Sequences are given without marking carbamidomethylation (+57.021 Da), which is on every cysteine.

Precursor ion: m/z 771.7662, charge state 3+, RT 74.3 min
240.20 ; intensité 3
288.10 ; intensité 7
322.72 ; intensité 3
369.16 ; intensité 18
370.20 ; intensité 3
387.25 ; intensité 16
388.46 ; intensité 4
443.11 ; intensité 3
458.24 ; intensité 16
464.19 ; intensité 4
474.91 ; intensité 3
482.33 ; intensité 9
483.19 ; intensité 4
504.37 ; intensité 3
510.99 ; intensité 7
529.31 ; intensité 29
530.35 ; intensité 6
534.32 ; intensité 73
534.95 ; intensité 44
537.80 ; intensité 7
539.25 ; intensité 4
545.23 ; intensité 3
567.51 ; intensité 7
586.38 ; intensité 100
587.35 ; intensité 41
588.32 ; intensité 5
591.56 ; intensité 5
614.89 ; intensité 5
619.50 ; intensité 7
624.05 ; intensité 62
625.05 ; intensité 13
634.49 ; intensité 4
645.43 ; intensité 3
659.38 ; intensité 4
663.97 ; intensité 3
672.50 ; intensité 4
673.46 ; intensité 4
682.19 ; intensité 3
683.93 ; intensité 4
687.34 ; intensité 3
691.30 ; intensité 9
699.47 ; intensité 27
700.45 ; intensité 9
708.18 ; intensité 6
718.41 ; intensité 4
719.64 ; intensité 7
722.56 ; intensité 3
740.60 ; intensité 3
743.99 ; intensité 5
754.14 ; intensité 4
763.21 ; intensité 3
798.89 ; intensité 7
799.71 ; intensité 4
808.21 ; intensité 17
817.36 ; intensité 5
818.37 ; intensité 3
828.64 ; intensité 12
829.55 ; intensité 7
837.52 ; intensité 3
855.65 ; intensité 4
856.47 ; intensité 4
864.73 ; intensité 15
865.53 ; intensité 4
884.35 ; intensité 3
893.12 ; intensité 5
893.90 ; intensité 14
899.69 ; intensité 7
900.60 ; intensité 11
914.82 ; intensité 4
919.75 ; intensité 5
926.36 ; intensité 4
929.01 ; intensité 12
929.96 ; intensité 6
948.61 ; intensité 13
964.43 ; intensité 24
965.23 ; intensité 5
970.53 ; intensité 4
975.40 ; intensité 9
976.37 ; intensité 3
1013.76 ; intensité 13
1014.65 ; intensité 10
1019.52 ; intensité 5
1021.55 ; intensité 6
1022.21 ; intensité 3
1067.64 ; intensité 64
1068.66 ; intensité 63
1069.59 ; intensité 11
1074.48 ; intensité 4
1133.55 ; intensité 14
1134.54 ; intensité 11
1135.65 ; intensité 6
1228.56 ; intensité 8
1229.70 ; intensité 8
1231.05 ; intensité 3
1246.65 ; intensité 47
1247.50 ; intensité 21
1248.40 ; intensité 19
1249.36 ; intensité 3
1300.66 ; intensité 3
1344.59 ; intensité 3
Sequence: TAVGSFQGSLANIPAAELGAAVIR, probability 99%
Elemental formula: C102H169N29O32
Precursor error: +12.1 ppm
Intensity explained: 60%
Bond coverage: 15 of 23
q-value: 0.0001
Precursor neutral mass: 2312.277 Da
Order not fixed by the main ion series: T1-V3, G4-Q7, G8-L10, I23-R24
Labelled peaks: {"387.25": "y3+", "458.24": "y4+", "529.31": "y5+", "530.35": "y5+ M+1", "534.32": "y11++", "545.23": "b6-H2O+", "586.38": "y6+", "587.35": "y6+ M+1", "624.05": "b13++", "691.30": "b7+", "699.47": "y7+", "700.45": "y7+ M+1", "808.21": "b17++", "817.36": "b9-H2O+", "828.64": "y8+", "829.55": "y8+ M+1", "864.73": "b18++", "899.69": "y9+", "948.61": "b10+", "964.43": "b21++", "970.53": "y10+", "1013.76": "b22++", "1019.52": "b11+", "1021.55": "y21++", "1067.64": "y11+", "1133.55": "b12+", "1134.54": "b12+ M+1", "1228.56": "b13-H2O+", "1229.70": "b13-H2O+ M+1", "1246.65": "b13+", "1247.50": "b13+ M+1"}

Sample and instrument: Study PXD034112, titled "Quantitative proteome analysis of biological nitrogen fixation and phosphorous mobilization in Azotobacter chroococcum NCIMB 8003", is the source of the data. Recorded for this sample: organism: Azotobacter chroococcum; strain: NCIMB 8003; material: cells. For digestion, trypsin was used. Instrument and fragmentation method: Orbitrap Fusion, CID. Fragment masses are of low resolution, good to about 0.5 m/z.